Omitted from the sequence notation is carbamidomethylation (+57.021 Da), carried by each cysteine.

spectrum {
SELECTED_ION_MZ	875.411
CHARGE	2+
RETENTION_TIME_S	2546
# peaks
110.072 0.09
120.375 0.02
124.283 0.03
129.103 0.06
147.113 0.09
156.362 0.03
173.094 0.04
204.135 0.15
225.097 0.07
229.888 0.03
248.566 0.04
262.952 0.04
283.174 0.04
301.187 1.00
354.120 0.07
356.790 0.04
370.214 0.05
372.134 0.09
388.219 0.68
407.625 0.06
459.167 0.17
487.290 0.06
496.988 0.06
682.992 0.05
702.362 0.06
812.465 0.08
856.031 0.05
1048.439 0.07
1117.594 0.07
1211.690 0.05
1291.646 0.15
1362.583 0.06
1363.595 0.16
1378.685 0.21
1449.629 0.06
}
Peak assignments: {"y(1)": 147.11, "y(2)": 204.14, "y(3)": 301.19, "y(4)": 388.22, "y(5)": 487.29, "y(12)": 1117.59, "y(14)": 1291.65, "y(15)": 1378.69, "b(3)": 372.13, "b(4)": 459.17, "b(11)": 1048.44, "b(15)": 1449.63, "y(1)-H2O": 129.10, "y(3)-H2O": 283.17, "b(3)-H2O": 354.12, "SH internal": 225.10, "immonium H": 110.07}
Candidates:
  M[Oxidation]SHSSSGSASLSQVSPGK | 99%
Elemental formula: C69H116N22O29S
Monoisotopic mass: 1748.7999 Da
Bonds covered: 9 of 17
Protein match: Transcription factor SPT20 homolog (SUPT20H, Q8NEM7)
Position in protein: 423-440
Taxon: Homo sapiens
Neutral mass: 1748.807 Da

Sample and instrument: The sample is from Homo sapiens. Sample conditions: strain: HEK293T; material: cells; method: Q Exactive, data-dependent MS/MS. The proteins underwent trypsin digestion. The technique used to fragment the peptides was HCD.